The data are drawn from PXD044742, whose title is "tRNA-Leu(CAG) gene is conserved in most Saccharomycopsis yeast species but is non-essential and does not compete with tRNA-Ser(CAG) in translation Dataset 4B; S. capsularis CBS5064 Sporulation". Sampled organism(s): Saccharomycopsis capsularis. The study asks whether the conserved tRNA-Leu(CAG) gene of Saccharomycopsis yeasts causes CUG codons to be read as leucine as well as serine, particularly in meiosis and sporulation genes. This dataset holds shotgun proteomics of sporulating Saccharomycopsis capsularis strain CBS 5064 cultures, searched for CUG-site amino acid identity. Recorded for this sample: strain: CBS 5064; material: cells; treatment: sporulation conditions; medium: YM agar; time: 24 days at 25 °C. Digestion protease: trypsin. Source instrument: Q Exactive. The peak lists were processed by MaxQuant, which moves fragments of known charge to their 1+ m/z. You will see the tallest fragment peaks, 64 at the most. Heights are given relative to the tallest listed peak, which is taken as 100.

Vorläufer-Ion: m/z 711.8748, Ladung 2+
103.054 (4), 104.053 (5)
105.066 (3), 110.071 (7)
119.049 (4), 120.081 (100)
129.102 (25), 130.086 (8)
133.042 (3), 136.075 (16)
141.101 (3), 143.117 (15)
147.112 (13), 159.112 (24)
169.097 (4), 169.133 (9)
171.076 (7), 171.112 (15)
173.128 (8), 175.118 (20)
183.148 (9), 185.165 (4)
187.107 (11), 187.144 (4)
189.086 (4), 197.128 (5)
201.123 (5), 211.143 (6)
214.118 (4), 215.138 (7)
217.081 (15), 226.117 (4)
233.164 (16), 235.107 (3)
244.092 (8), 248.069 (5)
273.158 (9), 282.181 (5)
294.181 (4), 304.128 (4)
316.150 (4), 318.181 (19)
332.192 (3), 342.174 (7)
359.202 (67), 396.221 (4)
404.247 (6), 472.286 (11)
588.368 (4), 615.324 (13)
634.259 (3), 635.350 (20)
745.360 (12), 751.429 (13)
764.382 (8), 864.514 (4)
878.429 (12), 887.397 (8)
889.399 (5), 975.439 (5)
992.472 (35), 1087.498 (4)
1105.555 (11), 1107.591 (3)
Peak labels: 147.112 -> y_1, 404.247 -> y_4, 588.368 -> y_6, 751.429 -> y_7, 864.514 -> y_8, 1107.591 -> y_10, 217.081 -> b_2, 316.150 -> b_3, 129.102 -> y_1-H2O, 130.086 -> y_1-NH3, 889.399 -> b_8-NH3, 189.086 -> a_2, 136.075 -> imm. Y
Top candidate: TDVNEIYAIGSIK (90%)
PTMs: none
Theoretical neutral mass: 1421.7402 Da
Mass error: -3.6 ppm
Explained intensity: 17%
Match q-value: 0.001
From protein: DNA-directed RNA polymerase subunit (DASC09_021220, A0AAV5QJ27)
Protein positions: 152-164
Observed mass: 1421.735 Da